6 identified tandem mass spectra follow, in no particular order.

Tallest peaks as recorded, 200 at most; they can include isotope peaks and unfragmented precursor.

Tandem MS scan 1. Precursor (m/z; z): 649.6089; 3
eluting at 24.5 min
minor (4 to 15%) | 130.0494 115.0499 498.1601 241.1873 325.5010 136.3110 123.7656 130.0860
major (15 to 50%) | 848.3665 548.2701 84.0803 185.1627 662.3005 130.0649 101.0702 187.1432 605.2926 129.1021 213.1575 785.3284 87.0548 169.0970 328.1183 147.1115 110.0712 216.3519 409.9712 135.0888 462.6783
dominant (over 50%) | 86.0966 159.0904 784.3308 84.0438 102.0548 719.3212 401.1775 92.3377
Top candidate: REDPGDNWEEGGGGSGAEK (90%)
Assignments: 84.0438 (Imm-E-H2O); 84.0803 (Imm-K-NH3); 87.0548 (Imm-N); 102.0548 (Imm-E); 115.0499 (internal GG); 129.1021 (y1-H2O); 130.0649 (y2-NH3++); 130.0860 (y1-NH3); 147.1115 (y1); 159.0904 (Imm-W); 401.1775 (b3); 548.2701 (y6); 605.2926 (y7); 662.3005 (y8); 719.3212 (y9); 784.3308 (b7); 785.3284 (b7 isotope); 848.3665 (y10)

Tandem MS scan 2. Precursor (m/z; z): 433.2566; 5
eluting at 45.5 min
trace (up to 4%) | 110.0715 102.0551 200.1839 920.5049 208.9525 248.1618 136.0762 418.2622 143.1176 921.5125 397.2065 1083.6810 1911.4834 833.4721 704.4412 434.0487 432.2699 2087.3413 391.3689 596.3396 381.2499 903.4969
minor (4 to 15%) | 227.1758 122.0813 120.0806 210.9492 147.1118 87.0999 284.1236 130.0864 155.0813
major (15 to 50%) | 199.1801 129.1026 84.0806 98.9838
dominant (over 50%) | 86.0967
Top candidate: LLLPGELAKHAVSEGTKAVTK (90%)
Assignments: 84.0806 (Imm-K-NH3); 86.0967 (Imm-L/I); 87.0999 (Imm-L/I isotope); 102.0551 (Imm-E); 110.0715 (Imm-H); 129.1026 (y1-H2O); 130.0864 (y1-NH3); 147.1118 (y1); 155.0813 (internal PG); 199.1801 (a2); 200.1839 (a2 isotope); 227.1758 (b2); 248.1618 (y2); 284.1236 (internal PGE); 381.2499 (internal LLPG); 397.2065 (internal LPGE); 418.2622 (y4); 596.3396 (internal PGELAK); 704.4412 (y7); 833.4721 (y8); 903.4969 (y18-NH3++); 920.5049 (y9); 921.5125 (y9 isotope)

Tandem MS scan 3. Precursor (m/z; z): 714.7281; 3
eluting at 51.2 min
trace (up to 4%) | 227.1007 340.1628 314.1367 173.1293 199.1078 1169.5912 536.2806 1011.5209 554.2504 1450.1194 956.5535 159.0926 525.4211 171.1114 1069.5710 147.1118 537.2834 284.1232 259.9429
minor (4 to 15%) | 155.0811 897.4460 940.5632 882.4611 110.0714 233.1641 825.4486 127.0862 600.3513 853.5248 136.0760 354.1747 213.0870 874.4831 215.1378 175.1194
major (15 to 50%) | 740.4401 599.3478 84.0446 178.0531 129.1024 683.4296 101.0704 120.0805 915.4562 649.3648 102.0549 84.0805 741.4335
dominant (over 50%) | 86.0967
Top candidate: GIHVEIPGAQAESLGPLQVAR (90%)
Assignments: 84.0446 (Imm-E-H2O); 86.0967 (Imm-L/I); 101.0704 (Imm-Q); 102.0549 (Imm-E); 110.0714 (Imm-H); 171.1114 (b2); 175.1194 (y1); 354.1747 (internal PGAQ); 536.2806 (b5); 649.3648 (b6); 683.4296 (y6); 740.4401 (y7); 853.5248 (y8); 874.4831 (b9); 940.5632 (y9)

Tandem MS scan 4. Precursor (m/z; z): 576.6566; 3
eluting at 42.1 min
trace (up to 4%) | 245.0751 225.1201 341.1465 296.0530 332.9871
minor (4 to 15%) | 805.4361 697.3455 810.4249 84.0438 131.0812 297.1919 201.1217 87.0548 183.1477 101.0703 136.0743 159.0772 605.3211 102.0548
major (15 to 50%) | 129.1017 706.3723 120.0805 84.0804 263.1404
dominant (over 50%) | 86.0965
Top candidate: DLKPENILVTSNGTVK (90%)
Assignments: 84.0438 (Imm-E-H2O); 84.0804 (Imm-K-NH3); 86.0965 (Imm-L/I); 87.0548 (Imm-N); 102.0548 (Imm-E); 129.1017 (y1-H2O); 131.0812 (internal GT-CO); 159.0772 (internal GT); 201.1217 (a2); 605.3211 (y6); 697.3455 (b6); 706.3723 (y7); 805.4361 (y8); 810.4249 (b7)

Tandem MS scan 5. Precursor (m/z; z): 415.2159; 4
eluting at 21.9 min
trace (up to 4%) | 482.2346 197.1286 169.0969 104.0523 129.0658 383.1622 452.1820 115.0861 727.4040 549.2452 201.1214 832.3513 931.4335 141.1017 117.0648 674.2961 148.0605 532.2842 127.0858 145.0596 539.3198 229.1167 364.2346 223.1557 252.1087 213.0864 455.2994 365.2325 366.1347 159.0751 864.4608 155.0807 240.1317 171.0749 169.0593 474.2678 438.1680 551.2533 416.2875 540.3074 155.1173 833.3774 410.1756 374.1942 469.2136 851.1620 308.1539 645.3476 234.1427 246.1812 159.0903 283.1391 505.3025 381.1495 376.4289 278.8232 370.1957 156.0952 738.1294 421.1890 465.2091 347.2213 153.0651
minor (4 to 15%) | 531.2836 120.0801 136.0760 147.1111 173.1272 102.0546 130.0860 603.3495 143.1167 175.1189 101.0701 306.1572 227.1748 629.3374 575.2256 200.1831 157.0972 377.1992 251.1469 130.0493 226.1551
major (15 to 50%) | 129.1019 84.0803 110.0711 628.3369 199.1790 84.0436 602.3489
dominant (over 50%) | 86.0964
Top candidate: VGSLDNAHHVPGGGNVK (99%)
Assignments: 84.0803 (Imm-K-NH3); 86.0964 (Imm-L/I); 110.0711 (Imm-H); 117.0648 (internal GS-CO); 127.0858 (internal PG-CO); 129.1019 (a2); 130.0860 (y1-NH3); 145.0596 (internal GS); 147.1111 (y1); 155.0807 (internal PG); 157.0972 (b2); 173.1272 (internal SL-CO); 197.1286 (internal VP); 201.1214 (internal SL); 229.1167 (internal LD); 246.1812 (y2); 306.1572 (y7-NH3++); 383.1622 (internal PGGGN); 438.1680 (internal DNAH); 474.2678 (y5); 482.2346 (internal PGGGNV); 531.2836 (y6); 532.2842 (y6 isotope); 628.3369 (y7); 629.3374 (y7 isotope); 727.4040 (y8); 864.4608 (y9); 931.4335 (b9)

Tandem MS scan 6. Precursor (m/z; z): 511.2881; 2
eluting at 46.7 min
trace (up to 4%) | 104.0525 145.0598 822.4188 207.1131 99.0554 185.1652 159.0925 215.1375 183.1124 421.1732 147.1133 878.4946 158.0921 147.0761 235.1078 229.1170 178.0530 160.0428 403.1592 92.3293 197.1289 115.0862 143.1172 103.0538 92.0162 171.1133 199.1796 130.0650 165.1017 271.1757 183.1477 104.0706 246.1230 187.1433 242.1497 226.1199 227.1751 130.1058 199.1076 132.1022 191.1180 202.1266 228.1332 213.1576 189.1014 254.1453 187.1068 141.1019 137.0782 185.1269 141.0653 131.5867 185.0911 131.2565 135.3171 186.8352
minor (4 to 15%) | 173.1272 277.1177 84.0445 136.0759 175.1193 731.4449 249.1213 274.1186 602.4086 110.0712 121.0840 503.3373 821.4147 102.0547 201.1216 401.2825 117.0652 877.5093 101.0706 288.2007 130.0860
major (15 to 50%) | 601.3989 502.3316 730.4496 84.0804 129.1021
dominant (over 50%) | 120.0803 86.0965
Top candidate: GSFEVTLLR (99%)
Assignments: 84.0445 (Imm-E-H2O); 86.0965 (Imm-L/I); 102.0547 (Imm-E); 117.0652 (a2); 120.0803 (Imm-F); 121.0840 (Imm-F isotope); 145.0598 (b2); 158.0921 (y1-NH3); 173.1272 (internal VT-CO); 175.1193 (y1); 183.1124 (internal VT-H2O); 187.1433 (internal TL-CO); 197.1289 (internal TL-H2O); 199.1796 (internal LL-CO); 201.1216 (internal VT); 202.1266 (internal VT isotope); 207.1131 (internal SF-CO); 215.1375 (internal TL); 227.1751 (internal LL); 229.1170 (internal EV); 235.1078 (internal SF); 249.1213 (internal FE-CO); 271.1757 (y2-NH3); 274.1186 (b3-H2O); 277.1177 (internal FE); 288.2007 (y2); 401.2825 (y3); 403.1592 (b4-H2O); 421.1732 (b4); 502.3316 (y4); 503.3373 (y4 isotope); 601.3989 (y5); 730.4496 (y6); 877.5093 (y7)

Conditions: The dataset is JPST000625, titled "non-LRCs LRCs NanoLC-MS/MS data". organism=Mus musculus. Proteome comparison of slowly dividing versus rapidly dividing embryonic neural progenitor cells from mouse lateral ganglionic eminence. H2B-GFP label retention after a single doxycycline pulse at E9.5 was used to sort CD133+CD24– progenitors at E17.5 into GFP++ (slowly dividing), GFP+ and GFP– (rapidly dividing) fractions. enzyme=trypsin. MS/MS acquired on Q Exactive.